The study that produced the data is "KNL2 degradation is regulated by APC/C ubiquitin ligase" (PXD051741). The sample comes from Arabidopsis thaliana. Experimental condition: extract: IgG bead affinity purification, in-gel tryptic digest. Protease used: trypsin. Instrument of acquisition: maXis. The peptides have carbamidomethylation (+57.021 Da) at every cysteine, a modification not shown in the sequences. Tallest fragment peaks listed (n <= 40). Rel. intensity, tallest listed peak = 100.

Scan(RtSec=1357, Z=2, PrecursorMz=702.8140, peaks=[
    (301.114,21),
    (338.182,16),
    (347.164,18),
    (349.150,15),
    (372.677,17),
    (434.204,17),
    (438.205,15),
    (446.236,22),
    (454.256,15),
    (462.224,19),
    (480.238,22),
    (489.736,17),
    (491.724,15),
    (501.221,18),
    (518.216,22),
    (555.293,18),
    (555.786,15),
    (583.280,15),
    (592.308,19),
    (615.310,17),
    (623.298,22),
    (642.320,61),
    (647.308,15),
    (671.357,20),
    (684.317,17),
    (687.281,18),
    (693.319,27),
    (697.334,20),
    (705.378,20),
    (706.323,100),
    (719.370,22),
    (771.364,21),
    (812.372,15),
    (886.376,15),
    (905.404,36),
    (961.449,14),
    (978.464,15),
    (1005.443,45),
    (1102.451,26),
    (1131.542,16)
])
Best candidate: EGNVTGEEEIDGR (confidence 90%)
Formula: C55H89N17O26 | Calculated monoisotopic mass: 1403.6165 Da | Matched intensity: 15% | Cleavages seen: 5 of 12 | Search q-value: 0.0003 | Stretches of unproven order: E1-N3, G6-E7, E8-I10, D11-R13
Assigned peaks:
y3: 347.164
y9: 1005.443
b3: 301.114
b5: 501.221
b7: 687.281
y8-H2O: 886.376